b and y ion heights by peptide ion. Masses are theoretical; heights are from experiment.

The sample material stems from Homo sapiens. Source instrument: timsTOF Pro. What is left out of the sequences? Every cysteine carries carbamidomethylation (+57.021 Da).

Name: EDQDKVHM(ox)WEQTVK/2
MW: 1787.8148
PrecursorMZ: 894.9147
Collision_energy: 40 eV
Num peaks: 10
373.135 90 b3
475.287 37 y4
488.162 58 b4
604.330 40 y5
616.257 51 b5
715.326 100 b6
790.409 45 y6
852.385 23 b7
999.420 58 b8
1074.504 41 y8

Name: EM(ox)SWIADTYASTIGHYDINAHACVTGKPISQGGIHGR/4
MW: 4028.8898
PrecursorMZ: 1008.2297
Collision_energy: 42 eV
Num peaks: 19
277.085 98 b2
364.117 96 b3
369.199 55 y3
511.281 95 y10²⁺
550.197 98 b4
596.326 72 y6
663.281 48 b5
724.385 27 y7
734.318 65 b6
819.431 56 y16²⁺
849.345 52 b7
950.392 41 b8
980.500 49 y19²⁺
1021.554 30 y10
1037.042 100 y20²⁺
1094.556 16 y21²⁺
1184.493 12 b10
1206.670 48 y12
1273.127 48 y24²⁺

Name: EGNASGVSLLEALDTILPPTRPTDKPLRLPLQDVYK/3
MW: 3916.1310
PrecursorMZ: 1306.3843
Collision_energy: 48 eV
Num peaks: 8
409.245 63 y3
459.183 46 b5
702.305 60 b8
735.446 100 y12²⁺
928.473 35 b10
1174.178 74 y20²⁺
1241.637 86 b13
1338.758 33 y23²⁺

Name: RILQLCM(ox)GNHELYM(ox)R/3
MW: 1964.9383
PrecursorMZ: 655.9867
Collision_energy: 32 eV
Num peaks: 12
383.277 81 b3
432.705 72 y6²⁺
485.218 69 y3
511.335 66 b4
591.755 90 y9²⁺
598.302 100 y4
624.419 79 b5
684.829 63 b11²⁺
727.344 14 y5
784.450 28 b6
822.903 70 b13²⁺
905.426 59 y14²⁺